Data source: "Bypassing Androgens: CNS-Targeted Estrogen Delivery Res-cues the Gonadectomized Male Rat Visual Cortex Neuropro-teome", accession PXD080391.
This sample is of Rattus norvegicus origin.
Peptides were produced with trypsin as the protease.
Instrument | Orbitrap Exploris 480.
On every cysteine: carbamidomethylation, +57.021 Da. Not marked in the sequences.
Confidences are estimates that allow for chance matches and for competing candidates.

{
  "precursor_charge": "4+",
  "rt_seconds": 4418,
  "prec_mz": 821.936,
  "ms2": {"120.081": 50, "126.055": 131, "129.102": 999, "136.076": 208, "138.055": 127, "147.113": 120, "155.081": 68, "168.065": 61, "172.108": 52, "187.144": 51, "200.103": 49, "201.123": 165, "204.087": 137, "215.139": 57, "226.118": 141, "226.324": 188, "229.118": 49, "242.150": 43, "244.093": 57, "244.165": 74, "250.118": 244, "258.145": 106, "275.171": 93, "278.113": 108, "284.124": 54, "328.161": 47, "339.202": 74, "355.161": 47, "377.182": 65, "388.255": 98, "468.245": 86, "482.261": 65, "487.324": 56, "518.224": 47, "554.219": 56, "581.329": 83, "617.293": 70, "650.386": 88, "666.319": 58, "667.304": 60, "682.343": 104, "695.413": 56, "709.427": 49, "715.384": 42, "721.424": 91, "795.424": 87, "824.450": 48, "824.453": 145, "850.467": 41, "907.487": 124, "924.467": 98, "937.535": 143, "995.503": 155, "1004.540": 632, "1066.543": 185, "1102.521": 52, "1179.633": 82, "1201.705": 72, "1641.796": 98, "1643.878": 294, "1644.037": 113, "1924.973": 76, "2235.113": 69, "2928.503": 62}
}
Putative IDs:
* DIKPQLELIEDEEKLKETEPGEAYVIQK [99%]
Mods: none | Chemical formula: C146H238N34O51 | Share of listed intensity explained: 53% | Cleavages seen: 16 of 27 | Protein match: Microtubule-associated protein 1B (Map1b, P15205) | Measured neutral mass: 3283.715 Da | Order not shown by the fragments: D1-I2, P4-L6, E10-K16, E17-E19
Peak identities:
- 147.113: y1 +K
- 275.171: y2 +Q
- 388.255: y3 +I
- 487.324: y4 +V
- 244.165: y4 2+
- 650.386: y5 +Y
- 721.424: y6 +A
- 850.467: y7 +E
- 907.487: y8 +G
- 1004.540: y9 +P
- 682.343: y12 2+ +ETE
- 2235.113: y19
- 2928.503: y25
- 229.118: b2 +DI
- 695.413: b6
- 824.450: b7 +E
- 937.535: b8 +L
- 129.102: y1-H2O
- 258.145: y2-NH3
- 339.202: b3-H2O
- 581.329: b10-H2O 2+
- 201.123: a2
- 284.124: internal EPG
- 355.161: internal PGEA
- 468.245: internal PQLE
- 518.224: internal PGEAY
- 617.293: internal PGEAYV
- 136.076: immonium Y